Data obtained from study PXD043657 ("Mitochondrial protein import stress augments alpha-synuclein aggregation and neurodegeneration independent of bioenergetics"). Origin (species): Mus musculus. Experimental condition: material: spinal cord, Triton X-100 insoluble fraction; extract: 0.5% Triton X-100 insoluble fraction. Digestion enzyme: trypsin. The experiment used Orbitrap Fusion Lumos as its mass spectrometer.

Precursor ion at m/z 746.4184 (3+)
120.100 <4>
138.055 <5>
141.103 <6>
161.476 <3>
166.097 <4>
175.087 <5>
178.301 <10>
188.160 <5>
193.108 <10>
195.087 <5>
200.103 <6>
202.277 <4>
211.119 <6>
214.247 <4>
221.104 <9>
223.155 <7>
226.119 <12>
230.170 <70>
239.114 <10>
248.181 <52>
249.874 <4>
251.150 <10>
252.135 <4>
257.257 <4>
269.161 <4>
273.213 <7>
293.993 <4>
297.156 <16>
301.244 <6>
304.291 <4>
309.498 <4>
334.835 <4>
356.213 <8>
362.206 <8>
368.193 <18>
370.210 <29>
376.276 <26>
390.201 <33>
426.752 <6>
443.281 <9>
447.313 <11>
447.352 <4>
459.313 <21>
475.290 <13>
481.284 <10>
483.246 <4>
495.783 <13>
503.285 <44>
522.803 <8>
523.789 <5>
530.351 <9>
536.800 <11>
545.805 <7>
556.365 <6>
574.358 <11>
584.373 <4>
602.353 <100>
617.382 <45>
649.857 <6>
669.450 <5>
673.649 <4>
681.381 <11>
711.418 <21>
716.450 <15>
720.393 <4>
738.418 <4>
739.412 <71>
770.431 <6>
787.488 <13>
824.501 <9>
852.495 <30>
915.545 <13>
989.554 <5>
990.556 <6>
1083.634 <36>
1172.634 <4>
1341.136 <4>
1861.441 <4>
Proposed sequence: [+229.1629]-C[+57.0215]IVHIHTPAGAAVSAM[+15.9949]K[+229.1629]
Posterior probability: 98%
Alternatives: none
Modified residues: a TMT 6/10/11-plex tag on the N-terminus, carbamidomethylation on C1, oxidation on M16 and a TMT 6/10/11-plex tag on K17 | Elemental formula: C92[13C]8H167N25[15N]2O26S2 | Monoisotopic mass: 2236.2226 Da | Precursor error: +4.8 ppm | Share of listed intensity explained: 69% | Backbone bonds with an ion: 9 of 16 | Protein: Alpha-adducin (Add1, Q9QYC0) | Measured neutral mass: 2236.233 Da | Order taken from the database: P8-V13, S14-M16
Peak identities: int. AGA at 200.103 | int. PAG at 226.119 | whole tag at 230.170 | int. PAGA at 297.156 | a1 at 362.206 | int. PAGAA at 368.193 | b4^2+ at 370.210 | y1 at 376.276 | b1 at 390.201 | b5^2+ at 426.752 | y2-CH4SO at 459.313 | a2 at 475.290 | b2 at 503.285 | y3-CH4SO at 530.351 | b7-H2O^2+ at 536.800 | b7^2+ at 545.805 | a3 at 574.358 | b3 at 602.353 | y4-CH4SO at 617.382 | y4 at 681.381 | a4 at 711.418 | y5-CH4SO at 716.450 | b12-H2O^2+ at 720.393 | b4 at 739.412 | y6-CH4SO at 787.488 | a5 at 824.501 | b5 at 852.495 | y8-CH4SO at 915.545 | b6 at 989.554 | b6 isotope at 990.556 | y10-CH4SO at 1083.634